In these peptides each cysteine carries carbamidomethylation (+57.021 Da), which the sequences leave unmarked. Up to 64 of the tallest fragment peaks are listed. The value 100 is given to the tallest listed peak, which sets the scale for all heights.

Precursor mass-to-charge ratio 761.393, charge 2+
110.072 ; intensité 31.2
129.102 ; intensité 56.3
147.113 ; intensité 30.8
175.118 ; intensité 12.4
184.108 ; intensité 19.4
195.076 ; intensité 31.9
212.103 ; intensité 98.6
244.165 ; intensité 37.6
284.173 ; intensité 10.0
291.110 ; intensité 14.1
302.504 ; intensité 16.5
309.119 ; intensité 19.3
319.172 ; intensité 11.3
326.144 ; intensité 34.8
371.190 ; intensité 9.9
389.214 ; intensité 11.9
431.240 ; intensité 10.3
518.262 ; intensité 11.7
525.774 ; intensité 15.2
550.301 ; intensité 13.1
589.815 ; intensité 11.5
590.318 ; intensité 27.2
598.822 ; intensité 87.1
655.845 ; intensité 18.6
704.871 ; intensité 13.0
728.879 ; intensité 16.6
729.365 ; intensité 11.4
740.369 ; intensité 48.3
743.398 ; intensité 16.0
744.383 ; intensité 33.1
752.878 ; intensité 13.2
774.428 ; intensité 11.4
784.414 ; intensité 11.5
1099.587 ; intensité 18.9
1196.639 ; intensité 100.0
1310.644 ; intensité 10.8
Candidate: NPNPPIDKNTFHK
Estimated confidence: 99%
Monoisotopic mass: 1520.7736 Da | Bonds covered: 7 of 12
Fragment assignments: 147.113 -> y1, 284.173 -> y2, 431.240 -> y3, 774.428 -> y6, 1099.587 -> y9, 550.301 -> y9 2+, 1196.639 -> y10, 598.822 -> y10 2+, 655.845 -> y11 2+, 212.103 -> b2, 326.144 -> b3, 129.102 -> y1-H2O, 589.815 -> y10-H2O 2+, 195.076 -> b2-NH3, 309.119 -> b3-NH3, 184.108 -> a2, 752.878 -> parent-NH3 2+, 110.072 -> imm. H

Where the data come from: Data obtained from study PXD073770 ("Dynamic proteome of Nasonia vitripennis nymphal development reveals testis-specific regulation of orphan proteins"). Material from Nasonia vitripennis was analysed. Proteins were proteolysed with trypsin. Mass spectrometer used: Q Exactive HF.